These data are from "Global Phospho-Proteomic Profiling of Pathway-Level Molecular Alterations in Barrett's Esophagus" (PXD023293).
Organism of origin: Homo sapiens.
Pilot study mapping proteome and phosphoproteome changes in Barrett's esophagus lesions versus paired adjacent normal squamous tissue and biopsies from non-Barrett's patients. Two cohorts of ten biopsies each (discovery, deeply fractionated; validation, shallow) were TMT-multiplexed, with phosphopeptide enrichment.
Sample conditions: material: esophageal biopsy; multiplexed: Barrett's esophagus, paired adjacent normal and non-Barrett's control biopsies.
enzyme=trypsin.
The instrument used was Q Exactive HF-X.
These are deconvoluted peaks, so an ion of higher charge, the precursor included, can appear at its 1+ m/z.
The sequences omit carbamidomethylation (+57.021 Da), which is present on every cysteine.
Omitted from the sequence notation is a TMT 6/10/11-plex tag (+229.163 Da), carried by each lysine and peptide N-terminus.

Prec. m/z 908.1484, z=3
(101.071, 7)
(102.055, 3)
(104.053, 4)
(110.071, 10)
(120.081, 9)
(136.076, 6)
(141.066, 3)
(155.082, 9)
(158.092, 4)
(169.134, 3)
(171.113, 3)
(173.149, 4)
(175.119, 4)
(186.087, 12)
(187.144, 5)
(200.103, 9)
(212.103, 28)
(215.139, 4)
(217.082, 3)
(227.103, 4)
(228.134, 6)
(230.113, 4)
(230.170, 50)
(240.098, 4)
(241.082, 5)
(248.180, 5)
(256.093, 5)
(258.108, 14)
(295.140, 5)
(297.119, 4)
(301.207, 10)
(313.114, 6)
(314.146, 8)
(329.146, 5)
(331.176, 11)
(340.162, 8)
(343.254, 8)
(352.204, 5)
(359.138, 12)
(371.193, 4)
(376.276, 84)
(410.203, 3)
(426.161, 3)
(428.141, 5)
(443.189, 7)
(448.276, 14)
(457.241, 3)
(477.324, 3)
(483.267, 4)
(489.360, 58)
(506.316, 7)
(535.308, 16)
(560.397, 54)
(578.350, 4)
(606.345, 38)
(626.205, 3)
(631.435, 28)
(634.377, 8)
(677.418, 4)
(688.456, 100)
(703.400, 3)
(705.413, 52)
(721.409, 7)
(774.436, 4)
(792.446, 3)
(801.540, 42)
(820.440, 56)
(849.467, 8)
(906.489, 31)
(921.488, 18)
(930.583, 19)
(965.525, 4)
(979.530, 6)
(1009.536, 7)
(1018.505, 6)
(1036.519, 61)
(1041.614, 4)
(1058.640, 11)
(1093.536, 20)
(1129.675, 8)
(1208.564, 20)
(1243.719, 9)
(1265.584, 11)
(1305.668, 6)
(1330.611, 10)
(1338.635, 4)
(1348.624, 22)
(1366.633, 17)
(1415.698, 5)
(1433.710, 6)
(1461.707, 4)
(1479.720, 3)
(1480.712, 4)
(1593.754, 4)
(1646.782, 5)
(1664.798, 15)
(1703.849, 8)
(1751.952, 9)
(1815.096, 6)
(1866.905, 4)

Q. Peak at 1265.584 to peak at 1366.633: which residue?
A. Spacing 101.049 -> threonine (T), residue mass 101.048.

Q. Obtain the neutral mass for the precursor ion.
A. With 1.00728 as the proton mass, (m/z − 1.00728) × 3 = 2721.423 Da.

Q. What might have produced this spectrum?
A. AFSAVDTDGN(+0.98)GTINAQELGAALK
Match confidence: high

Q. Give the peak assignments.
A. 101.071 imm. Q | 102.055 imm. E | 120.081 imm. F | 158.092 internal-NA-CO | 171.113 internal-AV | 186.087 internal-NA | 187.144 internal-TI-CO | 200.103 internal-AQ | 215.139 internal-TI | 217.082 internal-DT | 228.134 internal-IN | 230.113 internal-QE-CO | 230.170 cleaved tag | 240.098 internal-QE-H2O | 258.108 internal-QE | 301.207 b1+ | 314.146 internal-NAQ | 329.146 internal-AQE | 371.193 internal-QEL | 376.276 y1+ | 443.189 internal-NAQE | 448.276 b2+ | 489.360 y2+ | 535.308 b3+ | 560.397 y3+ | 578.350 a4+ | 606.345 b4+ | 631.435 y4+ | 677.418 a5+ | 688.456 y5+ | 705.413 b5+ | 792.446 a6+ | 801.540 y6+ | 820.440 b6+ | 921.488 b7+ | 930.583 y7+ | 1018.505 b8-H2O+ | 1036.519 b8+ | 1041.614 y8-NH3+ | 1058.640 y8+ | 1093.536 b9+ | 1129.675 y9+ | 1208.564 b10+ | 1243.719 y10+ | 1265.584 b11+ | 1338.635 a12+ | 1348.624 b12-H2O+ | 1366.633 b12+ | 1461.707 b13-H2O+ | 1479.720 b13+ | 1480.712 b13+ isotope | 1593.754 b14+ | 1646.782 b15-H2O+ | 1664.798 b15+